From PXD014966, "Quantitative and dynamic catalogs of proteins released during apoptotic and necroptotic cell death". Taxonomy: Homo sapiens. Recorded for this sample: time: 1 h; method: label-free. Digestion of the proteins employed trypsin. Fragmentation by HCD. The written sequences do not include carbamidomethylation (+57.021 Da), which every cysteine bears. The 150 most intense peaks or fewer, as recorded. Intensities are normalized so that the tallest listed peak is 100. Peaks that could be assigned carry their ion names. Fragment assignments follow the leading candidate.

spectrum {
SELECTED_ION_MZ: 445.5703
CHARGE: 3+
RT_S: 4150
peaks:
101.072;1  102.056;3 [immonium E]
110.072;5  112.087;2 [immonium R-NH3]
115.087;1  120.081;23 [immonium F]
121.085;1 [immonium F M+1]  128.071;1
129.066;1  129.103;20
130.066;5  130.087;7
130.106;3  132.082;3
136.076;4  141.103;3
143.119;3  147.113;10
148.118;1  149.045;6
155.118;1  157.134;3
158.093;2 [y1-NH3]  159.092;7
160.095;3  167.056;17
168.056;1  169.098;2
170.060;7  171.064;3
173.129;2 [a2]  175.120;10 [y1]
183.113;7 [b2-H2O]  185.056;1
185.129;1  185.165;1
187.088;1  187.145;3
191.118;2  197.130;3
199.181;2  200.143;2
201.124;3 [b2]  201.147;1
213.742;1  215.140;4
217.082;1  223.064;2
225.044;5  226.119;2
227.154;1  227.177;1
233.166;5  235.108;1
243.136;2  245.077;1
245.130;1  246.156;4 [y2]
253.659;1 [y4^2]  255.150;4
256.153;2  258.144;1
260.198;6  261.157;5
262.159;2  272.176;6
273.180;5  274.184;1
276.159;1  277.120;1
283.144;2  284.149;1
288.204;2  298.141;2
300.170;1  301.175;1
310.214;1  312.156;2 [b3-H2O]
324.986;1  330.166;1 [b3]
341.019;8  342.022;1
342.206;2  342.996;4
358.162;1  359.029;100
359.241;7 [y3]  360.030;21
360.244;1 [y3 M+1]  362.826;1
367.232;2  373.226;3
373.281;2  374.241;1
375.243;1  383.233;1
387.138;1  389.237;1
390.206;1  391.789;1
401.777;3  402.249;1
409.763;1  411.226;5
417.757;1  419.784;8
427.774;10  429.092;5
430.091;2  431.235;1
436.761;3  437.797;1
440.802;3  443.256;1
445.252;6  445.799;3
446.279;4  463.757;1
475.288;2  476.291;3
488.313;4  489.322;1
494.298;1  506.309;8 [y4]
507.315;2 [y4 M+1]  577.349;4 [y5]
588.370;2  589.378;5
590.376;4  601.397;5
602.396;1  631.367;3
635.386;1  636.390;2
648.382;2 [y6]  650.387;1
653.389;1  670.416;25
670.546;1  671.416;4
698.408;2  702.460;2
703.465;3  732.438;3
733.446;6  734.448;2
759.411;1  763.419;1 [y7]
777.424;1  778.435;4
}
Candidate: ISEIEDAAFLAR (high)
Mods: none
Molecular formula: C59H95N15O20
Calculated monoisotopic mass: 1333.6878 Da
Backbone bonds with an ion: 9 of 11
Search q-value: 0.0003
Measured neutral mass: 1333.689 Da
Stretches of unproven order: I1-S2, I4-E5